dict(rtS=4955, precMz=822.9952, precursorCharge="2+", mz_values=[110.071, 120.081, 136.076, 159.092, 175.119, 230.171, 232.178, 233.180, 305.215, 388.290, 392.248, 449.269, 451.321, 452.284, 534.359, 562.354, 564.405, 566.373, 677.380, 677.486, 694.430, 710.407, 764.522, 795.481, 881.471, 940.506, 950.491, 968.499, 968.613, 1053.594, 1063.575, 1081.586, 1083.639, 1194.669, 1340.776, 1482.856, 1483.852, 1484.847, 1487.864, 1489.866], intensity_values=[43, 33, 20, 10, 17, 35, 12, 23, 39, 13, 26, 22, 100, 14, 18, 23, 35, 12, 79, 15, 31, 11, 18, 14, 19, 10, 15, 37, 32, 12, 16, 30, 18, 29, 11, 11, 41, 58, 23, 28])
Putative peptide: (+304.21)-SGIDFGSLLK(+304.21)
ID confidence: confident, 99%
Modifications: a TMTpro tag on the N-terminus and a TMTpro tag on K10; Calculated mass: 1643.9744 Da; Precursor error: +0.9 ppm; Intensity explained: 60%; From protein: ATP-binding cassette sub-family C member 4 (ABCC4, O15439); Residues the ladder does not order: F5-G6
Fragment annotation: 451.321 = y1 | 564.405 = y2 | 677.486 = y3 | 764.522 = y4 | 968.613 = y6 | 1083.639 = y7 | 392.248 = b1 | 449.269 = b2 | 562.354 = b3 | 677.380 = b4 | 881.471 = b6 | 968.499 = b7 | 1081.586 = b8 | 1194.669 = b9 | 950.491 = b7-18 | 1063.575 = b8-18 | 534.359 = a3 | 940.506 = a7 | 1053.594 = a8 | 120.081 = imm(F) | 305.215 = whole tag

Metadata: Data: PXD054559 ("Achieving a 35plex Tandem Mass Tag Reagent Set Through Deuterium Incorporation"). The sample is from Homo sapiens. Digest: trypsin. Fragmentation | HCD.